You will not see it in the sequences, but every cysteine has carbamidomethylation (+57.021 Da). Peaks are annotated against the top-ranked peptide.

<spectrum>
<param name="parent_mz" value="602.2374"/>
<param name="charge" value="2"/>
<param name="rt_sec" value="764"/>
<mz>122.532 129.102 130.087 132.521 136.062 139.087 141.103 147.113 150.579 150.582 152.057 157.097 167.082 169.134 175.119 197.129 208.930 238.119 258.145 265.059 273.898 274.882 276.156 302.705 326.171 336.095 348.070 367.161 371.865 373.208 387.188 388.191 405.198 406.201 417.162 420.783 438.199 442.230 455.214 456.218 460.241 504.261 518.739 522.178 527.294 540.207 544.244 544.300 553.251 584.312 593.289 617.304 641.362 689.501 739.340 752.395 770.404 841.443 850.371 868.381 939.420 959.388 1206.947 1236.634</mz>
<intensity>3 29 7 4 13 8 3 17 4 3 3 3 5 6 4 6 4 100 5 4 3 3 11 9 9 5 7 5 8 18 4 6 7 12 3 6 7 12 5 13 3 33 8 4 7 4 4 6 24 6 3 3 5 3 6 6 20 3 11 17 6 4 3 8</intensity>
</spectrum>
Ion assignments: 129.102 = y1-H2O, 130.087 = y1-NH3, 147.113 = y1, 167.082 = b2-H3PO4, 238.119 = b3-H3PO4, 258.145 = y2-H2O, 265.059 = b2, 276.156 = y2, 336.095 = b3, 367.161 = b4-H3PO4, 373.208 = y3, 438.199 = b5-H3PO4, 442.230 = y4-H3PO4, 518.739 = y9 2+, 540.207 = y4, 553.251 = precursor-H3PO4 2+, 641.362 = y6-H3PO4, 739.340 = y6, 770.404 = y7-H3PO4, 841.443 = y8-H3PO4, 850.371 = y7-H2O, 868.381 = y7, 939.420 = y8, 959.388 = b9-H3PO4
Putative peptide: S[Phospho]PAEAKS[Phospho]PEK (99%)
PTMs: phosphorylation on S1 and phosphorylation on S7 | Matched intensity: 57% | Backbone bonds with an ion: 8 of 9 | Species: Homo sapiens | Observed mass: 1202.460 Da | Residues the ladder does not order: A5-K6

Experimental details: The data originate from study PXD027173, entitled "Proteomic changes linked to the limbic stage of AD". The sample comes from Homo sapiens. Conditions of this sample: material: brain tissue, CA1 field of hippocampus; clinical group: Alzheimer's disease (Braak stage III-IV); extract: Fe(III)-IMAC phosphopeptide enrichment. The proteins underwent trypsin digestion. The spectra come from Q Exactive HF, and fragmentation was by HCD.